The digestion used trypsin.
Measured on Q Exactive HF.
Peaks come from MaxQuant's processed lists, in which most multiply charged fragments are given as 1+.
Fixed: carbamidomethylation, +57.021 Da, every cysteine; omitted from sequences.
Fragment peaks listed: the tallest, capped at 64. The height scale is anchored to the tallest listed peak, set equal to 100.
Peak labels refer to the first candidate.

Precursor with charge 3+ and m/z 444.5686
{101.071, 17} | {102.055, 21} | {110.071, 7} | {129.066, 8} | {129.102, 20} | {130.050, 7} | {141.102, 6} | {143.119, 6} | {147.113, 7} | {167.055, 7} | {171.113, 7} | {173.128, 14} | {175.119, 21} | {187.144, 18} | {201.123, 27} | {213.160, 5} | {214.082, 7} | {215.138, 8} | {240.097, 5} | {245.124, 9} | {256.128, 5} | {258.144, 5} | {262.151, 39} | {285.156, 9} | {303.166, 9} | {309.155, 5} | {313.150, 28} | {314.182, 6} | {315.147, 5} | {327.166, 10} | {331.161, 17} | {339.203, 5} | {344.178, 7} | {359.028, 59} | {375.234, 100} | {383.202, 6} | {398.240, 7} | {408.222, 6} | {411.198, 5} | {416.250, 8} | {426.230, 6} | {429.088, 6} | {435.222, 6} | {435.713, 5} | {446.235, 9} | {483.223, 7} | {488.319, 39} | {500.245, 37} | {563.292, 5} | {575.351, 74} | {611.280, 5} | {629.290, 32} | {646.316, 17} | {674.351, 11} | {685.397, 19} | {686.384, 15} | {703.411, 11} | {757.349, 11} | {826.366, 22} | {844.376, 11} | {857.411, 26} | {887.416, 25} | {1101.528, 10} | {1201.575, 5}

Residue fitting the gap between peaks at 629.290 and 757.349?
Observed 128.059, residue mass 128.059, matched to glutamine (Q).

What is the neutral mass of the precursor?
1330.684 Da, which is the difference m/z − 1.00728 multiplied by 3.

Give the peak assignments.
- y1 +R, 175.119
- y2 +S, 262.151
- y3 +L, 375.234
- y4 +L, 488.319
- y5 +S, 575.351
- y6 +Q, 703.411
- b3 +KGQ, 314.182
- b5 +DA, 500.245
- b6 +E, 629.290
- b6²⁺, 315.147
- b7 +Q, 757.349
- b8 +S, 844.376
- y2-NH3, 245.124
- y6-H2O, 685.397
- y6-NH3, 686.384
- b4-H2O, 411.198
- b5-NH3, 483.223
- b6-H2O, 611.280
- b8-H2O, 826.366
- internal SL-CO, 173.128
- internal SL, 201.123
- Imm-Q, 101.071
- Imm-E, 102.055

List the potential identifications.
  KGQDAEQSLLSR 99%

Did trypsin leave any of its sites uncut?
The chain stayed uncut after K1, which makes 1.

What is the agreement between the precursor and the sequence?
Using the theoretical m/z of 444.5686, one obtains an error of -0.1 ppm.